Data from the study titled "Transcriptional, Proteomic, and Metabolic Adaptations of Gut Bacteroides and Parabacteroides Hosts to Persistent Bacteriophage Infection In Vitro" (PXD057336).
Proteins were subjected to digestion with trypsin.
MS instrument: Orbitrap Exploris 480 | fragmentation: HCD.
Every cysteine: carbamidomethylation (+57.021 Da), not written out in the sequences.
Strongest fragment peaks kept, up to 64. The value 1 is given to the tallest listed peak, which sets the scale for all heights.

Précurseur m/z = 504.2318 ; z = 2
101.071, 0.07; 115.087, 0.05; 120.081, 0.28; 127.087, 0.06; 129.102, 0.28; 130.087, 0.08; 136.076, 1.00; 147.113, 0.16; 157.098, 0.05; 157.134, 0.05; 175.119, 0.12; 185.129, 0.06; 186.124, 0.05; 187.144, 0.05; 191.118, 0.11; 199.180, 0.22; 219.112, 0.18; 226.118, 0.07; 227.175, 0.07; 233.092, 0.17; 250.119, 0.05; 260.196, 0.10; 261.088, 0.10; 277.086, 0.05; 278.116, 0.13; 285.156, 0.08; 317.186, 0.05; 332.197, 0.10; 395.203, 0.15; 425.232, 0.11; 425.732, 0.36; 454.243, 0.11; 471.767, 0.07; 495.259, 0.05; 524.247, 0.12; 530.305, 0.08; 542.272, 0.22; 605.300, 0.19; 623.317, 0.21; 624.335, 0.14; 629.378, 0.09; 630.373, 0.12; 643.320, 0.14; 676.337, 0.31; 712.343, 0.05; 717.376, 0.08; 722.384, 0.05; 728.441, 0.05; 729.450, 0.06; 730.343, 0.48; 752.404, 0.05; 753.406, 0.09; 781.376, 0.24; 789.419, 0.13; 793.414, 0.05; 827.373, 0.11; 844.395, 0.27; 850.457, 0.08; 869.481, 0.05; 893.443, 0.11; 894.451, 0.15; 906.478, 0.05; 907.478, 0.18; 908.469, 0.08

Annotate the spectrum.
y1 +R at 175.119 | y3 +GY at 395.203 | y4 +F at 542.272 | y5 +T at 643.320 | y7 +NS at 844.395 | b2 +YN at 278.116 | y6-18 at 712.343 | y7-17 at 827.373 | b2-17 at 261.088 | a2 at 250.119 | Imm-F at 120.081 | Imm-Y at 136.076

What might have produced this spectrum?
YNSTFGYR
Posterior probability: 99%
Looks chimeric with: IGNVVGYER (2+, m/z 503.77): b3 at 285.156 | y4 at 524.247 | y5 at 623.317 | y6 at 722.384 | y8 at 893.443